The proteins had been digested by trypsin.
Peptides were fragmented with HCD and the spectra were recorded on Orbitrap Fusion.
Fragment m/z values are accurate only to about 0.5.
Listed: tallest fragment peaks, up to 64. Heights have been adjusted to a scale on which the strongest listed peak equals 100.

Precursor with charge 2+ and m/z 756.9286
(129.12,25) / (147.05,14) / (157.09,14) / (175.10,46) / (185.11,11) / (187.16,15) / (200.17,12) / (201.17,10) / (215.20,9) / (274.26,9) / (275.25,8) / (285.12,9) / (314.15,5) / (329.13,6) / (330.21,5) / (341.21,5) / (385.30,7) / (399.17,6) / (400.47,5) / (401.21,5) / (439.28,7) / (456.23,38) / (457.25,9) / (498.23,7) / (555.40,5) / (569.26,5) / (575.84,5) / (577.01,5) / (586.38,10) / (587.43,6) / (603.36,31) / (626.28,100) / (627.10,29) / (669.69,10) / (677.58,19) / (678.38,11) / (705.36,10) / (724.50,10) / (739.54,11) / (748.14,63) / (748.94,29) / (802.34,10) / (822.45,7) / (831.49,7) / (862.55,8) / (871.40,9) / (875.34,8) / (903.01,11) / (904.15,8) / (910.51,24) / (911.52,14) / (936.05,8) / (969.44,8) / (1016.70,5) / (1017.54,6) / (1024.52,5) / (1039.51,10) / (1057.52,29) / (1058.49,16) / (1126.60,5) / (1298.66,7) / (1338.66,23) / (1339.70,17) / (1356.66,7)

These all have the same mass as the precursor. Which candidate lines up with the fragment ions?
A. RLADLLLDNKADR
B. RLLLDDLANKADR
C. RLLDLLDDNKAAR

Candidate A, RLADLLLDNKADR.

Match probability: 99%
Peak identities:
a(1) 129.12
y(1)-H2O 157.09
y(1) 175.10
b(3) 341.21
b(4)-NH3 439.28
b(4) 456.23
b(4) M+1 457.25
b(5) 569.26
y(5) 603.36
p-H2O^2 748.14
y(7) 831.49
b(8) 910.51
b(8) M+1 911.52
b(9) 1024.52
y(9)-H2O 1039.51
y(9) 1057.52
y(9) M+1 1058.49
b(12) 1338.66
y(12) 1356.66